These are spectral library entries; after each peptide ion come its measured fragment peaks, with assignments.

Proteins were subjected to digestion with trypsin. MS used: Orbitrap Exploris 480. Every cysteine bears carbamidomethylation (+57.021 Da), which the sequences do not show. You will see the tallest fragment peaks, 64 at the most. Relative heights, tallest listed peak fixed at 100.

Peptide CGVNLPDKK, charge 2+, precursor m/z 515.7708
110.071=2
112.087=2
127.050=1
129.102=8 (y1-H2O)
130.086=2 (y1-NH3)
133.043=2 (a1)
147.113=4 (y1)
175.119=2
200.139=1
204.134=1
211.155=2
218.060=4 (b2)
258.145=1
275.208=4 (y2)
289.133=1 (a3)
313.209=1
317.128=3 (b3)
341.180=2
357.224=1
358.228=4
369.195=3
385.218=7
386.222=22
401.287=2
431.170=1 (b4)
443.260=2
470.243=7
471.280=2
486.267=6
487.269=100
498.238=8
513.352=1
527.226=1 (b5-NH3)
528.278=1
600.371=2 (y5)
629.326=1
659.317=3
697.386=1 (y6-NH3)
714.414=5 (y6)
730.392=2
758.386=2
813.485=2 (y7)
859.432=1
870.501=3 (y8)
887.427=2
1013.516=1
Estimated confidence: 0.99

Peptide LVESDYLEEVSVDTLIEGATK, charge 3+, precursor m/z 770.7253
120.081=13
129.102=9 (y1-H2O)
136.076=13 (imm(Y))
147.113=8 (y1)
159.113=15 (internal VS-CO)
185.165=43 (a2)
187.108=11 (internal VS)
201.123=7 (internal VE-CO)
213.160=24 (b2)
215.139=6 (internal TL)
228.135=8
229.119=6 (internal VE)
243.134=9 (internal LE)
248.161=13 (y2)
259.093=10 (internal EE)
298.140=6
302.135=6 (internal SVD)
312.156=8
332.108=5 (internal ESD)
342.202=8 (b3)
366.130=6 (internal SDY)
376.219=35 (y4)
403.157=6
477.161=7
479.215=5 (internal SDYL)
487.251=9 (y5-H2O)
498.256=6
505.262=45 (y5)
544.263=10 (b5)
590.246=10
608.256=15
618.346=60 (y6)
679.331=7 (a6)
689.313=7 (b6-H2O)
707.324=27 (b6)
719.287=7
721.341=8
731.430=27 (y7)
737.297=14
742.391=5
772.432=58
804.482=8
820.410=24 (b7)
832.477=40 (y8)
836.365=11
850.385=6
866.341=10
929.489=16 (y9-H2O)
947.504=100 (y9)
949.439=28
965.410=11
984.514=6
1028.581=7
1046.577=39 (y10)
1060.484=7 (b9-H2O)
1078.493=34 (b9)
1115.595=16 (y11-H2O)
1133.606=91 (y11)
1177.560=8 (b10)
1214.659=6 (y12-H2O)
1232.674=18 (y12)
1246.578=13 (b11-H2O)
1361.717=9 (y13)
1490.760=7 (y14)
Estimated confidence: 0.99